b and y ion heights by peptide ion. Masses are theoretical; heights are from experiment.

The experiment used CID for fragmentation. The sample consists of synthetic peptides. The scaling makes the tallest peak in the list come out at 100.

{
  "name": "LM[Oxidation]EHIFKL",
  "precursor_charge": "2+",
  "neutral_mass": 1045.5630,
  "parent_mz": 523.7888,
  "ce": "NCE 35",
  "mz_values": [260.20, 261.13, 390.17, 393.73, 394.19, 407.27, 458.24, 467.25, 527.23, 640.31, 657.41, 786.45, 787.38, 915.48, 933.49],
  "intensity_values": [18, 10, 7, 3, 3, 26, 100, 82, 3, 31, 11, 27, 80, 9, 6],
  "annotation": ["y2", "b2", "b3", "y6++", "b6++", "y3", "b7++", "y7++", "b4", "b5", "y5", "y6", "b6", "b7", "y7"]
}

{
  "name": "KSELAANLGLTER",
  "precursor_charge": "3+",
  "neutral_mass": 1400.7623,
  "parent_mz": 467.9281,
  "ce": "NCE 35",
  "mz_values": [175.12, 203.11, 259.65, 288.16, 300.67, 304.16, 345.18, 357.69, 401.72, 405.21, 414.23, 437.24, 442.75, 458.26, 472.76, 499.29, 518.29, 529.30, 549.81, 575.31, 600.34, 614.33, 688.40, 714.38, 827.46, 884.48],
  "intensity_values": [1, 1, 7, 4, 3, 10, 10, 10, 10, 67, 91, 4, 35, 4, 2, 39, 31, 8, 14, 100, 7, 3, 5, 41, 7, 8],
  "annotation": ["y1", "y3++", "y4++", "y5++", "b6++", "y2", "b3", "b7++", "y7++", "y3", "b8++", "y8++", "b9++", "b4", "y9++", "b10++", "y4", "b5", "b11++", "y5", "b6", "b12++", "y6", "b7", "b8", "b9"]
}

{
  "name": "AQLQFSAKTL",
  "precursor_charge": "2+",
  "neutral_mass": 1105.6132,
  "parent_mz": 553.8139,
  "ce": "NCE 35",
  "mz_values": [200.10, 233.15, 260.16, 313.19, 333.69, 361.24, 397.72, 432.28, 437.74, 441.25, 454.27, 488.27, 518.30, 519.31, 588.31, 666.38, 675.35, 746.38, 794.44, 874.48, 907.52, 975.53],
  "intensity_values": [37, 37, 4, 26, 1, 26, 4, 27, 10, 33, 33, 100, 22, 38, 26, 50, 19, 43, 38, 63, 73, 27],
  "annotation": ["b2", "y2", "y5++", "b3", "y6++", "y3", "y7++", "y4", "b8++", "b4", "y8++", "b9++", "y9++", "y5", "b5", "y6", "b6", "b7", "y7", "b8", "y8", "b9"]
}